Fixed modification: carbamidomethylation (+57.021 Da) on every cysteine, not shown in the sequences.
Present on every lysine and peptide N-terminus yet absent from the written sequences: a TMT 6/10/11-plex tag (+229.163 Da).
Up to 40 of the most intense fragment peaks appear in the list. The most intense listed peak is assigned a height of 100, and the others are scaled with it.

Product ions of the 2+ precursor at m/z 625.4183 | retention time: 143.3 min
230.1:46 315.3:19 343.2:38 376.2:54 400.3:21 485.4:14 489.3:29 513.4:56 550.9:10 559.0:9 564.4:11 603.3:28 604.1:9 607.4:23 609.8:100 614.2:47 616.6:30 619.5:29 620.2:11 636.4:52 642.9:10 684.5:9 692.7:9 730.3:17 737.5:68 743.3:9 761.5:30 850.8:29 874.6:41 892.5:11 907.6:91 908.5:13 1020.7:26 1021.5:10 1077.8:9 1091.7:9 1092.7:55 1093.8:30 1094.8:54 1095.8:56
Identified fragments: 315.3 -> a1, 343.2 -> b1, 376.2 -> y1, 400.3 -> b2, 485.4 -> a3, 489.3 -> y2, 513.4 -> b3, 616.6 -> precursor-18(2+), 636.4 -> y3, 737.5 -> y4, 761.5 -> b5, 874.6 -> b6, 907.6 -> y6, 908.5 -> y6 M+1
First choice: LGLTFLK
Confidence: tentative
Other candidates: IGITFLK [tentative]
Measured neutral mass: 1248.822 Da

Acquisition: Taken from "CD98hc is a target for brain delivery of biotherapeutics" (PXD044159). Sample: Homo sapiens. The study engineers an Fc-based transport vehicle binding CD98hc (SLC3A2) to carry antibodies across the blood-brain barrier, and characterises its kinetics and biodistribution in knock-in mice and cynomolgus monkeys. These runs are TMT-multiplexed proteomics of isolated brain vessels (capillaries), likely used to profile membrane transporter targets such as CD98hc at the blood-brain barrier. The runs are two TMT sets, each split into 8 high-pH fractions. The enzyme used for digestion was trypsin. Fragmentation: CID; instrument: Orbitrap Fusion. Fragments were measured at unit resolution, so match them within 0.5 m/z.